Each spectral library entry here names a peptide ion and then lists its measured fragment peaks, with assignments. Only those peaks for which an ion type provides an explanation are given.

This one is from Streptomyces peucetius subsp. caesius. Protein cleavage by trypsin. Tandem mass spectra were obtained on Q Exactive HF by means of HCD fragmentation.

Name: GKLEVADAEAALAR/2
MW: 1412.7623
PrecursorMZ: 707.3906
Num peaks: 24
129.113 8 immonium R
169.098 9 b2-NH3
175.119 19 y1
186.124 55 b2
215.140 6 int. LE-CO
229.120 4 int. EV
243.133 18 int. LE
246.156 6 y2
281.197 38 b3-H2O
299.207 21 b3
371.229 5 int. KLE
410.240 7 b4-H2O
428.253 13 b4
430.278 9 y4
501.314 19 y5
527.320 4 b5
630.358 12 y6
701.396 41 y7
816.418 37 y8
887.459 100 y9
986.529 61 y10
1097.557 11 y11-H2O
1115.571 56 y11
1228.652 36 y12
Assignment confidence: near certain

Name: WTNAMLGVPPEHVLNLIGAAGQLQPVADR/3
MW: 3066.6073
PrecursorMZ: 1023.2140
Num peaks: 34
270.123 6 b2-H2O
287.133 22 int. TNA
317.127 6 int. NAM
324.156 8 int. PPE
361.183 11 y3
384.167 8 b3-H2O
402.173 10 b3
418.175 7 int. TNAM
445.220 6 a4
461.217 13 int. PPEH
473.214 17 b4
557.305 67 y5
560.286 21 int. PPEHV
604.253 9 b5
668.331 11 y6-NH3
673.370 20 int. PPEHVL
685.366 21 y6
717.338 12 b6
798.445 21 y7
855.426 6 b8-H2O
856.405 10 b8-NH3
926.493 8 y8
983.528 52 y9
1054.567 25 y10
1089.594 13 y21-NH3 2+
1098.102 92 y21 2+
1125.598 21 y11
1176.151 6 y23 2+
1182.622 100 y12
1295.708 37 y13
1522.825 24 y15
1635.913 25 y16
1734.958 10 y17
2098.112 7 y20
Assignment confidence: near certain

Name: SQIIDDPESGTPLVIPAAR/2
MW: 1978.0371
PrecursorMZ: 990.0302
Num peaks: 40
175.119 11 y1
188.103 2 a2
199.071 6 b2-NH3
199.181 7 int. II-CO
213.086 2 int. DP
216.098 100 b2
227.102 5 int. PE
227.175 5 int. II
240.134 3 int. PAA
246.157 3 y2
310.213 4 int. PLV
311.173 2 b3-H2O
312.155 3 b3-NH3
314.135 3 int. PES
317.193 2 y3
329.182 52 b3
342.204 4 int. IID
344.146 3 int. IDD
397.216 5 y4-NH3
414.246 83 y4
442.268 3 b4
457.229 7 int. IIDD
472.204 3 int. PESGT
527.331 30 y5
557.292 2 b5
626.404 5 y6
672.318 3 b6
836.536 42 y8
937.578 5 y9
994.610 14 y10
1081.637 14 y11
1143.513 3 b11
1192.686 2 y12-H2O
1210.681 5 y12
1289.720 5 y13-H2O
1307.733 75 y13
1422.756 13 y14
1520.769 2 y15-NH3
1537.792 23 y15
1650.879 6 y16
Assignment confidence: near certain

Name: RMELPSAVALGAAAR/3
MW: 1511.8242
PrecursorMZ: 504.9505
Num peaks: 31
112.087 4 immonium R-NH3
143.118 7 int. AV-CO
157.134 10 int. AL-CO
158.093 11 y1-NH3
171.113 9 int. AV
175.119 34 y1
185.129 4 int. AL
200.103 6 int. GAA
229.130 8 y2-NH3
242.150 5 int. AVA
246.156 6 y2
271.139 4 int. GAAA
300.167 6 y3-NH3
317.194 7 y3
348.678 5 b6-H2O 2+
384.197 16 b7-H2O 2+
388.231 12 y4
417.191 8 b3
428.228 4 y5-NH3
445.252 100 y5
530.276 17 b4
558.337 36 y6
629.374 35 y7
696.352 23 b6-H2O
714.361 12 b6
728.444 7 y8
757.402 17 a7
785.398 61 b7
884.468 14 b8
927.508 12 a9
955.504 19 b9
Assignment confidence: near certain

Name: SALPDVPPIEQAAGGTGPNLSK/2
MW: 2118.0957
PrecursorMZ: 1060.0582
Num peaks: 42
159.077 7 b2
183.149 3 int. LP-CO
185.092 7 int. PD-CO
211.144 3 int. LP
212.103 3 int. PN
213.087 44 int. PD
234.145 7 y2
272.161 11 b3
308.198 4 int. PPI
312.155 30 int. PDV
326.171 6 int. LPD
347.228 3 y3
425.237 3 int. LPDV
437.239 8 int. PPIE
442.228 5 int. IEQA
466.230 5 b5-H2O
484.242 4 b5
555.315 17 a6
558.324 6 y5
565.296 10 b6-H2O
583.308 9 b6
615.347 9 y6
636.334 4 int. PPIEQA
716.390 3 y7
720.383 4 y15 2+
759.903 4 y16-H2O 2+
760.395 5 y16-NH3 2+
768.905 100 y16 2+
773.411 4 y8
830.439 15 y9
901.479 9 y10
924.492 5 y19 2+
972.511 9 y11
1083.533 4 y12-NH3
1100.571 7 y12
1229.611 10 y13
1342.688 4 y14
1439.747 18 y15
1518.789 7 y16-H2O
1519.792 7 y16-NH3
1536.804 85 y16
1847.959 4 y19
Assignment confidence: near certain